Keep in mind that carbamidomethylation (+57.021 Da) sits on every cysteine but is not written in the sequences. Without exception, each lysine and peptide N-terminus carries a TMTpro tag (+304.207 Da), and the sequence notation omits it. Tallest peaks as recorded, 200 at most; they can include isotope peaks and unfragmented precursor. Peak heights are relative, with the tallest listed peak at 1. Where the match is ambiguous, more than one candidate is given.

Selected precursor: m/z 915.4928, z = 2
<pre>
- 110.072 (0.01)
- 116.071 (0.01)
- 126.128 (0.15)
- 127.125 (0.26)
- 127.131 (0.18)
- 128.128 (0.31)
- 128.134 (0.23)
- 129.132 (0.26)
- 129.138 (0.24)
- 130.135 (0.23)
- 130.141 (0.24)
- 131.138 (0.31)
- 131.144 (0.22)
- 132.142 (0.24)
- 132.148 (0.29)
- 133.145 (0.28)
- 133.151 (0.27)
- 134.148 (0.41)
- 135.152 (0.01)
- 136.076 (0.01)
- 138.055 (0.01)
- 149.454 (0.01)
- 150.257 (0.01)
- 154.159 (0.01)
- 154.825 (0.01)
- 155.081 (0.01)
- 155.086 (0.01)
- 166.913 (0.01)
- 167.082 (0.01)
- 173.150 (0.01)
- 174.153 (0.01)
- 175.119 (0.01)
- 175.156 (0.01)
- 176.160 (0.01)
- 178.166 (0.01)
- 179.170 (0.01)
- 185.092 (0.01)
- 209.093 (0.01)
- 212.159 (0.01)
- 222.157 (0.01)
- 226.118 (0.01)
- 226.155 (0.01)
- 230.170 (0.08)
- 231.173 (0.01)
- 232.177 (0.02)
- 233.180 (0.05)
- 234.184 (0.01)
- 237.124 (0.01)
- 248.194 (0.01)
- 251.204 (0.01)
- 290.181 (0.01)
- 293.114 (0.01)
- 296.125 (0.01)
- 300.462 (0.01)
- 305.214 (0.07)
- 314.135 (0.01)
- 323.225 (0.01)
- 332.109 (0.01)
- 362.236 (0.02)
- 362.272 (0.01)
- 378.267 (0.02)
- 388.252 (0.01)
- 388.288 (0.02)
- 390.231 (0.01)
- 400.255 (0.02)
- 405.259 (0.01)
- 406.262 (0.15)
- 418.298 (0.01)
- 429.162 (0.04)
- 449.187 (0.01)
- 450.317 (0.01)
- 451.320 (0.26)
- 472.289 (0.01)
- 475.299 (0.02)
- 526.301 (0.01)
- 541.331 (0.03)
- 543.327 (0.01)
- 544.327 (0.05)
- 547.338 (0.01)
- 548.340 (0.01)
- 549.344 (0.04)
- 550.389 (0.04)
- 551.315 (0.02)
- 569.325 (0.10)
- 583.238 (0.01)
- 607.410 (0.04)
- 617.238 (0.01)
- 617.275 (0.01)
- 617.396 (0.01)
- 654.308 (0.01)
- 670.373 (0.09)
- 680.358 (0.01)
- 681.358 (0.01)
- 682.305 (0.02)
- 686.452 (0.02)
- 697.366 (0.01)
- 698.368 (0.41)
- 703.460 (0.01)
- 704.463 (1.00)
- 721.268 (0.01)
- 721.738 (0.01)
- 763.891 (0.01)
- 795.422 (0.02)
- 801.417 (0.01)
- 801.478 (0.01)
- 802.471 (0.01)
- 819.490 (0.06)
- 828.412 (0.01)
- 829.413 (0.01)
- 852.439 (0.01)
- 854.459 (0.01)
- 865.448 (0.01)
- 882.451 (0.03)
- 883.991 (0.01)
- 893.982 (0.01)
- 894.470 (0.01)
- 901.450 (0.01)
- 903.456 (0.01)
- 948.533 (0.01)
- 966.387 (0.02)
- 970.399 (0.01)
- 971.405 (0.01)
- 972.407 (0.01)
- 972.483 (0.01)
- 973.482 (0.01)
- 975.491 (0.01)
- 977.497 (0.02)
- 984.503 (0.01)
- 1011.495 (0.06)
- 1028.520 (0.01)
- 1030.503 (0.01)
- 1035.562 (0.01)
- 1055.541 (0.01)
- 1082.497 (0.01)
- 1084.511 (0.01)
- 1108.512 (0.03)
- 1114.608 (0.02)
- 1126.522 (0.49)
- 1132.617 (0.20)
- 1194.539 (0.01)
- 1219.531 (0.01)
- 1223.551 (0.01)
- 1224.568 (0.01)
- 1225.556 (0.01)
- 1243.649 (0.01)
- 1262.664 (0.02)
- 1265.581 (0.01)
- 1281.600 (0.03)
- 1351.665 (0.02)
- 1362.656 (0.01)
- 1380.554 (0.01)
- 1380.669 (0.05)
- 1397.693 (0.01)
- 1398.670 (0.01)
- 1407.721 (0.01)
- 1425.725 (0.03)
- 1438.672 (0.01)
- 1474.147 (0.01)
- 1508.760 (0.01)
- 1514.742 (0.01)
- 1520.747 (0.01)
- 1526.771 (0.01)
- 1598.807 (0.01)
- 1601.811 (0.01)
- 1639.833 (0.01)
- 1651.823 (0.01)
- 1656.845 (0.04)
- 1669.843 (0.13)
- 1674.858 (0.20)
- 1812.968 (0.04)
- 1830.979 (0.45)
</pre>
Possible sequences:
1. TYEPSEDPGVK (confidence 0.99)
Modified residues: only the fixed ones
Calculated monoisotopic mass: 1828.9704 Da
Precursor error: +0.4 ppm
Cleavages seen: 10 of 10
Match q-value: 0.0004
Neutral mass: 1828.971 Da
Stretches of unproven order: none
Peaks accounted for: y4 at 704.463 | b7 at 1126.522 | b3 at 698.368 | tag reporter at 134.148 | tag reporter at 128.128 | tag reporter at 131.138 | tag reporter at 132.148 | tag reporter at 133.145 | tag reporter at 133.151 | tag reporter at 129.132 | tag reporter at 127.125 | y1 at 451.320 | tag reporter at 130.141 | tag reporter at 129.138 | tag reporter at 132.142 | tag reporter at 130.135 | tag reporter at 128.134 | tag reporter at 131.144 | y8 at 1132.617 | tag reporter at 127.131 | b1 at 406.262 | tag reporter at 126.128 | b2 at 569.325 | a3 at 670.373 | cleaved tag at 305.214 | y5 at 819.490 | b6 at 1011.495 | y3 at 607.410 | internal PSED at 429.162 | y2 at 550.389 | b7-H2O at 1108.512 | a2 at 541.331 | b5 at 882.451 | a1 at 378.267 | b2-H2O at 551.315 | y4-H2O at 686.452 | b4 at 795.422 | y8-H2O at 1114.608 | y7 at 1035.562 | y6 at 948.533 | y9-H2O at 1243.649 | internal PG at 155.081 | y5-NH3 at 802.471 | internal PSEDPG at 583.238 | a5 at 854.459 | tag reporter at 135.152 | internal PS at 185.092 | internal EPS at 314.135 | internal SED at 332.109 | internal EPS-H2O at 296.125 | y5-H2O at 801.478 | b3-H2O at 680.358 | immonium Y at 136.076 | internal YE at 293.114 | internal PS-H2O at 167.082

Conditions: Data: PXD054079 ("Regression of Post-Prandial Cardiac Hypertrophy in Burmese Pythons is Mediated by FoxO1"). The sample material stems from Python bivittatus. Sample details: material: heart ventricle tissue; mixed: pooled feeding timepoints (TMT multiplex). The digestion used trypsin. The experiment used Q Exactive HF-X as its mass spectrometer. Peaks come from MaxQuant's processed lists, in which most multiply charged fragments are given as 1+.